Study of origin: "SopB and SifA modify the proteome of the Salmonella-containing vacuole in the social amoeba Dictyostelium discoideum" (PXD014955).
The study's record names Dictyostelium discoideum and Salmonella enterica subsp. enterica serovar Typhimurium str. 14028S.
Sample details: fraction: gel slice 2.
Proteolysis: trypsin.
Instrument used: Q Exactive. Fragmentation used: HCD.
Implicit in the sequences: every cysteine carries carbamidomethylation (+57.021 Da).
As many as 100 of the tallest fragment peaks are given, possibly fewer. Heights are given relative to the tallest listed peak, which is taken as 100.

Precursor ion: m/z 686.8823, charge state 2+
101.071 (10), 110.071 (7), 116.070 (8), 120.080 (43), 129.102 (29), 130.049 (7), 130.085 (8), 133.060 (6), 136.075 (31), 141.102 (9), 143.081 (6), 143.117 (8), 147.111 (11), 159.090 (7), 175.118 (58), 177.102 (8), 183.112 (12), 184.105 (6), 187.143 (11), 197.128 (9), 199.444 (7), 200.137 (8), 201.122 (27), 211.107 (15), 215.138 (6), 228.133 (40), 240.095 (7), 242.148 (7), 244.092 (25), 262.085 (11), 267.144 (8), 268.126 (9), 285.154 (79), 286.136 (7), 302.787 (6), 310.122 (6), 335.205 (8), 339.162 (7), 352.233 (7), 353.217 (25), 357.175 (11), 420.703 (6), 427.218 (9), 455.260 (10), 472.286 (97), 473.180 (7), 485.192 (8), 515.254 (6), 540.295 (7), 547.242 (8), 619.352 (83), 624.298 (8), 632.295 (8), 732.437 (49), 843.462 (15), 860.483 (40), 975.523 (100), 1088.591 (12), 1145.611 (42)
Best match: LNGIDQLFPTVR (prob. 0.99)
Mass error: -0.7 ppm; Backbone bonds with an ion: 8 of 11; Protein's organism: Dictyostelium discoideum
Marked peaks:
* 175.118 = y1
* 472.286 = y4
* 619.352 = y5
* 732.437 = y6
* 860.483 = y7
* 975.523 = y8
* 1088.591 = y9
* 1145.611 = y10
* 228.133 = b2
* 285.154 = b3
* 455.260 = y4-NH3
* 843.462 = y7-NH3
* 211.107 = b2-NH3
* 267.144 = b3-H2O
* 268.126 = b3-NH3
* 624.298 = b6-NH3
* 200.137 = a2
* 183.112 = int TV-H2O
* 201.122 = int TV
* 242.148 = int QL
* 244.092 = int DQ
* 286.136 = int GID
* 357.175 = int IDQ
* 101.071 = immonium Q
* 120.080 = immonium F